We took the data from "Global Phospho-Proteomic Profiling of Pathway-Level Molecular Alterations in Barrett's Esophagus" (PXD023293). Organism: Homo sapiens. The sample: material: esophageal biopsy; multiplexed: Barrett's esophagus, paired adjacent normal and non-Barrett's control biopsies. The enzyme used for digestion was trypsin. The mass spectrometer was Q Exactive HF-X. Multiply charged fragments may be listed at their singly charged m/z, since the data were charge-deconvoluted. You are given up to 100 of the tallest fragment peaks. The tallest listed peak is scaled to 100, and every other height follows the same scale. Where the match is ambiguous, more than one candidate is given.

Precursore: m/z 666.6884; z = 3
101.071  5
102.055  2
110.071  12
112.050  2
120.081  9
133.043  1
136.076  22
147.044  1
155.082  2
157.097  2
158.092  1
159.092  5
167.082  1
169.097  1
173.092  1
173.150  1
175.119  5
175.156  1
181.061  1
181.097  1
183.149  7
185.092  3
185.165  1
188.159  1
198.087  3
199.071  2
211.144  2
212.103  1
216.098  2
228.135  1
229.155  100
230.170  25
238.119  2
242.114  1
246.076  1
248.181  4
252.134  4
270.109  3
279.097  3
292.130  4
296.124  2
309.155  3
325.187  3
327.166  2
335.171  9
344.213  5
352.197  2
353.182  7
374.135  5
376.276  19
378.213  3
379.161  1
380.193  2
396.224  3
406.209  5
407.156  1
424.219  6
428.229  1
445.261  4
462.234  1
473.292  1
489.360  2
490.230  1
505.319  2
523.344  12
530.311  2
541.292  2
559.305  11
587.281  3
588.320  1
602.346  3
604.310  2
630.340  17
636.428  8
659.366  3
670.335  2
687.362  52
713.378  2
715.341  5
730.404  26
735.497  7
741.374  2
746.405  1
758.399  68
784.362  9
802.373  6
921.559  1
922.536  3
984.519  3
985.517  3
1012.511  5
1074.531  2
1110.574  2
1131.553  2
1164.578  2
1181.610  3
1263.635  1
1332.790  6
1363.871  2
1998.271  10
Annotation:
y2 +PL	229.155
b1 +(+229.16)-N	344.213
b2 +T	445.261
b3 +N	559.305
b4 +A	630.340
b5 +G	687.362
b6 +A	758.399
b10	1110.574
b11 +A	1181.610
y2-H2O	211.144
b2-NH3	428.229
b3-H2O	541.292
b5-NH3	670.335
b6-NH3	741.374
b11-NH3	1164.578
a4	602.346
a5	659.366
a6	730.404
int. PG	155.082
int. SP-CO	157.097
int. SP-H2O	167.082
int. AP	169.097
int. TA	173.092
int. SP	185.092
int. TN-H2O	198.087
int. TN	216.098
int. PPG	252.134
int. YQ	292.130
int. PGTA	327.166
int. PPGT	353.182
int. YQS	379.161
int. PPGTA	424.219
int. PGTAY	490.230
int. PPGTAY	587.281
Imm-Q	101.071
Imm-Y	136.076
cleaved tag	230.170
Best match: (+229.16)-NTNAGAPPGTAYQSPLPL [0.99]
Chemical formula: C86[13C]4H141N22[15N]O28 | Theoretical neutral mass: 1997.0421 Da | Mass error: +0.6 ppm | Source protein: 2-oxoglutarate dehydrogenase complex component E1 (OGDH, Q02218) | Species: Homo sapiens | Measured neutral mass: 1997.043 Da | Residues the ladder does not order: P7-T10, Y12-L16, P17-L18